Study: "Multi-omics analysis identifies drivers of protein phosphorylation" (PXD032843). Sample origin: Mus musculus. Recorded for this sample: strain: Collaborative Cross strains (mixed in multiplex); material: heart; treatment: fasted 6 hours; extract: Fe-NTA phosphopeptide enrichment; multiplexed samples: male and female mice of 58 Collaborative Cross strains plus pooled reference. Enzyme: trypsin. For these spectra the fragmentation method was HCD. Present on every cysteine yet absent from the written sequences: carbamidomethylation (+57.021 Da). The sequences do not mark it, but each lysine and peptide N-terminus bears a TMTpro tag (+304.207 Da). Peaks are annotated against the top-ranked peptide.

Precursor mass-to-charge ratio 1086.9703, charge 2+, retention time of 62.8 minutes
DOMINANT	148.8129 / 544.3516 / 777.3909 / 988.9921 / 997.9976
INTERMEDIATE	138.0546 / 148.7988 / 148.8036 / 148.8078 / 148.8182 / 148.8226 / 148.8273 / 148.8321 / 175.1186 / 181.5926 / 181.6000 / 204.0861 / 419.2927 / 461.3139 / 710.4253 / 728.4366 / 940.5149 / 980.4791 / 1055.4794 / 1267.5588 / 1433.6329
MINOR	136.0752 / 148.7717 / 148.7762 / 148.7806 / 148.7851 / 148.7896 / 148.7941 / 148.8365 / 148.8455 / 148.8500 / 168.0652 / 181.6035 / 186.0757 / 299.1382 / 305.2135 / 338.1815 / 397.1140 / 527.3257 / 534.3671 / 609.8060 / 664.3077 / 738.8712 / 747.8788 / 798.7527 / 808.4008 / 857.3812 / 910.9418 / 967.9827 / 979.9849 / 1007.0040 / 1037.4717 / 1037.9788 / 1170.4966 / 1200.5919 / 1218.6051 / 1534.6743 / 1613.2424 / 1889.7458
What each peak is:
544.35	b2-H3PO4
777.39	y5
1433.63	y11-H3PO4
1267.56	y9
1055.48	y7
175.12	y1
461.31	b1
136.08	imm(Y)
1037.98	precursor-H3PO4++
808.40	b4-H3PO4
664.31	y4
338.18	y2
1170.50	y8
305.21	tag ion
1037.47	y7-H2O
Top hit: RT[Phospho]PS[Phospho]PDYDLYYYR, confident
Mods: phosphorylation on T2 and phosphorylation on S4
Chemical formula: C87[13C]7H136N20[15N]2O33P2
Mass error: -1.4 ppm
Cleavages seen: 8 of 12
Species: Mus musculus
Stretches of unproven order: T2-S4, Y7-D8